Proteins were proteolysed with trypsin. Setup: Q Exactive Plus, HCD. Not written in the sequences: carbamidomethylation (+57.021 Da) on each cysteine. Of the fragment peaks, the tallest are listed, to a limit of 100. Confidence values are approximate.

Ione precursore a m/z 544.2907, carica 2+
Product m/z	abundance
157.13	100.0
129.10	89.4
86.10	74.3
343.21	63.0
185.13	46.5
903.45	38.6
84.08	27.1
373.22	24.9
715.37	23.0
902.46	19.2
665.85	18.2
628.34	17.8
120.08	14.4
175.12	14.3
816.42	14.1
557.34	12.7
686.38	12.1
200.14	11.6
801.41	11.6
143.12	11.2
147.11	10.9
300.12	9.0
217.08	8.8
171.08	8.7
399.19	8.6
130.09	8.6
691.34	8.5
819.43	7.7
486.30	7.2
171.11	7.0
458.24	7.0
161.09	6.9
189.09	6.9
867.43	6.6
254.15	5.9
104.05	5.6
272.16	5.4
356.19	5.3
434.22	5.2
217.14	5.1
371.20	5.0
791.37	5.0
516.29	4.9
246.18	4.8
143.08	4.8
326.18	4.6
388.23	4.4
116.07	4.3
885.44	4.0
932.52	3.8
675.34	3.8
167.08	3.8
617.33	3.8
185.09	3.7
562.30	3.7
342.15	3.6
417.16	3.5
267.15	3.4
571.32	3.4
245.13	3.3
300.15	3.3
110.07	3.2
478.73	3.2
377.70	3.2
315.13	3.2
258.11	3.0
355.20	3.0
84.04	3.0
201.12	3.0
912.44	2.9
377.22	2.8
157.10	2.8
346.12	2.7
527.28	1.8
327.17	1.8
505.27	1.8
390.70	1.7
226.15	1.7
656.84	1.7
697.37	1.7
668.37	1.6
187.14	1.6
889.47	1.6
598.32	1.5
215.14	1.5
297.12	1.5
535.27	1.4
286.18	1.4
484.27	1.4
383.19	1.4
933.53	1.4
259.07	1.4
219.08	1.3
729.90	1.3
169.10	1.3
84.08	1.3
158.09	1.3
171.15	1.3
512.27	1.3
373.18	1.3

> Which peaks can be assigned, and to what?
  175.12 y1 +R
  343.21 y3 +PA
  458.24 y4 +D
  571.32 y5 +L
  628.34 y6 +G
  715.37 y7 +S
  816.42 y8 +T
  903.45 y9 +S
  185.13 b2 +AL
  272.16 b3 +S
  158.09 y1-NH3
  326.18 y3-NH3
  697.37 y7-H2O
  885.44 y9-H2O
  254.15 b3-H2O
  355.20 b4-H2O
  157.13 a2
  161.09 int. ST-CO
  169.10 int. PA
  171.08 int. ST-H2O
  189.09 int. ST
  201.12 int. LS
  383.19 int. GLDP
  86.10 imm(L/I)

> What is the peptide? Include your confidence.
ALSTSGLDPAR (99%)
Apparently also in the isolation window: VAKPSDVLKEGQMVK (3+, m/z 543.64): y1 147.11, b2 171.11, y2 246.18, y3 377.22, y5 562.30, b6 598.32, y6 691.34, y8 932.52